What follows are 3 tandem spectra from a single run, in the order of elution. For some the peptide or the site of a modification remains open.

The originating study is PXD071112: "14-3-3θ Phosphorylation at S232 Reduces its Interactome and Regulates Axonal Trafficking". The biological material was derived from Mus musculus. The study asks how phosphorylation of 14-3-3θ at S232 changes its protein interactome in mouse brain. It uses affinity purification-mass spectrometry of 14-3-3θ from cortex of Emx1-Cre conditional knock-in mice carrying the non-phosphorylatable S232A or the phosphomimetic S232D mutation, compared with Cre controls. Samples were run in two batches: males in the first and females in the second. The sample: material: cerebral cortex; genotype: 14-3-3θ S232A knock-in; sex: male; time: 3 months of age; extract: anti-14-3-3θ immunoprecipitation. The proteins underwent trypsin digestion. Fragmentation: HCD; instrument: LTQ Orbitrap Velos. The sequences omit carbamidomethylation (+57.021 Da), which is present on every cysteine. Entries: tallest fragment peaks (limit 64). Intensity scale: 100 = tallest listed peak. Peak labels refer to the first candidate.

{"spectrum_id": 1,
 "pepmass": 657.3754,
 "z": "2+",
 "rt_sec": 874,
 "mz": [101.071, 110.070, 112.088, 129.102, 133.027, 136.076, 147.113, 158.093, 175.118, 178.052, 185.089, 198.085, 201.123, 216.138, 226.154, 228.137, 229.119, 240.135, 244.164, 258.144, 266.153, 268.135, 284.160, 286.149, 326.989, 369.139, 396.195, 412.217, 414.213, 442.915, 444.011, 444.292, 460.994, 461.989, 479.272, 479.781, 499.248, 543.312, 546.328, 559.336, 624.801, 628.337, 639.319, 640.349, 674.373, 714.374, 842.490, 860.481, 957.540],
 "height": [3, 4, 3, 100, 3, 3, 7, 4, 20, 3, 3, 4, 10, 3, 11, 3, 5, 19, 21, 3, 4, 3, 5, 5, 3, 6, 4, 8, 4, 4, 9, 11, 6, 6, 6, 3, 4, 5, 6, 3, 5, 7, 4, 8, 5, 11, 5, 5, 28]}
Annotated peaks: immonium Q at 101.071, y1-18 at 129.102, y1 at 147.113, a2 at 201.123, y2-18 at 226.154, b2 at 229.119, y2 at 244.164, int(PSV-18) at 266.153, int(PSV) at 284.160, int(PSVQ) at 412.217, y9(2+) at 479.272, int(PSVQS) at 499.248, y10(2+) at 543.312, y5 at 546.328, y6 at 674.373, y8 at 860.481, y9 at 957.540
Best match: VEKPSVQSSKPK, probability 0.95

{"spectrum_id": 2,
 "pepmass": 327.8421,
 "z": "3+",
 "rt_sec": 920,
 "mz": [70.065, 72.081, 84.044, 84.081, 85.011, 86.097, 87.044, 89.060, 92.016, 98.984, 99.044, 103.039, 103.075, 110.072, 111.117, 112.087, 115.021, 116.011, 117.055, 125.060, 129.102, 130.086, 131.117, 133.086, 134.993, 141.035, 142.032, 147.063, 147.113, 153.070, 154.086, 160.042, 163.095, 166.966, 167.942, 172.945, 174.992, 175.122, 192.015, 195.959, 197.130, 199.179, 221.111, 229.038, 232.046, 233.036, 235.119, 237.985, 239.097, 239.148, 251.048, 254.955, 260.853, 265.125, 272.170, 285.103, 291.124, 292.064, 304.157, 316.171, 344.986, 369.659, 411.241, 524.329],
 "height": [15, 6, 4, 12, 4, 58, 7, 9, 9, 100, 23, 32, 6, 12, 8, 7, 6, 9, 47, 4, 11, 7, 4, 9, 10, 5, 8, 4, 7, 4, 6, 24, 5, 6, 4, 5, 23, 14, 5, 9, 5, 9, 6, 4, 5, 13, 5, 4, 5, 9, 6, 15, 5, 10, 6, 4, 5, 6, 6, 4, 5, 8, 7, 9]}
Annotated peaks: immonium E-18 at 84.044, immonium L/I at 86.097, immonium H at 110.072, immonium R-17 at 112.087, y1 at 175.122, a2 at 199.179, y3(2+) at 221.111, y2 at 304.157, y6-17(2+) at 369.659
Best match: LLQDAHER, probability 0.80

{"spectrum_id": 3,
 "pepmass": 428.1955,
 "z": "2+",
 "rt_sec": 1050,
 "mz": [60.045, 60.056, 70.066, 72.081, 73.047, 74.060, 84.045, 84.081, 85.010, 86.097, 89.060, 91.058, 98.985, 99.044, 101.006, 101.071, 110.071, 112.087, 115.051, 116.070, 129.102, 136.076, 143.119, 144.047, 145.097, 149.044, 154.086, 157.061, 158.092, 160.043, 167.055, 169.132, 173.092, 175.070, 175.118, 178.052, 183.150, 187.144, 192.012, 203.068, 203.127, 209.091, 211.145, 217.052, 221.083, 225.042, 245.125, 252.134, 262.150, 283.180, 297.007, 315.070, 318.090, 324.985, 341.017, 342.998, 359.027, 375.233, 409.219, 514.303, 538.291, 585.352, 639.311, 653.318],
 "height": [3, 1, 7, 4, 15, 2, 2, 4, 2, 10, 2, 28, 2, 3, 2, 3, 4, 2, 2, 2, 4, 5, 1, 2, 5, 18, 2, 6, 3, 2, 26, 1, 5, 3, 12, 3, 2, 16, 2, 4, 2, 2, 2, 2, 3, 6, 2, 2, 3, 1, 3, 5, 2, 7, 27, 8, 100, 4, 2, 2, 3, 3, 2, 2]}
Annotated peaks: a1 at 60.045, immonium L/I at 86.097, immonium R-17 at 112.087, immonium Y at 136.076, y1-17 at 158.092, a2 at 175.070, y1 at 175.118, b2 at 203.068, y2-17 at 245.125, y2 at 262.150, b3 at 318.090, y3 at 375.233, y4 at 538.291, y5 at 653.318
Best match: SDDYLSR, probability 0.90